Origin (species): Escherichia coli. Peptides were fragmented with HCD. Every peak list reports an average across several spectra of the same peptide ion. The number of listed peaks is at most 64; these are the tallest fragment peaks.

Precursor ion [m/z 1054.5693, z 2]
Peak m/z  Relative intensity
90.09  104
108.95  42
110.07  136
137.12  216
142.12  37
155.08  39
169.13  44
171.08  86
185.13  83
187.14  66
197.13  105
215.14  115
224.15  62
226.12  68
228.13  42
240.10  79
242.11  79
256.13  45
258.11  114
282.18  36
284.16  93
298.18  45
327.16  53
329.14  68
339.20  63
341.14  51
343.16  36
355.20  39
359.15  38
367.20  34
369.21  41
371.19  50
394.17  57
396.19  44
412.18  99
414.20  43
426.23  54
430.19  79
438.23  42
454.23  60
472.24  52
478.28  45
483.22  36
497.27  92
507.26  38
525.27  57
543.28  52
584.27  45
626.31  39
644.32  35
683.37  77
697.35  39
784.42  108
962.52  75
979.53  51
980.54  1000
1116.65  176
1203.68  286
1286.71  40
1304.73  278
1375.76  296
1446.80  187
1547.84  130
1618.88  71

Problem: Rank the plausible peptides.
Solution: LTSSTATAATSK[Label:13C(6)15N(2)]PVTSVASGPR[Label:13C(6)15N(4)]
Certainty: 0.99

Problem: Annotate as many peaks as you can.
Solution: {"int GP": 155.08, "y1": 185.13, "a2": 187.14, "b2-H2O": 197.13, "b2": 215.14, "int SK[Label:13C(6)15N(2)]": 224.15, "int SGP": 242.11, "y2": 282.18, "b3-H2O": 284.16, "int PVT": 298.18, "y3": 339.20, "b4-H2O": 371.19, "y4": 426.23, "b5-H2O": 472.24, "y5": 497.27, "b6-H2O": 543.28, "b7-H2O": 644.32, "y7": 683.37, "y8": 784.42, "y10": 980.54, "y11": 1116.65, "y12": 1203.68, "y13-H2O": 1286.71, "y13": 1304.73, "y14": 1375.76, "y15": 1446.80, "y16": 1547.84, "y17": 1618.88}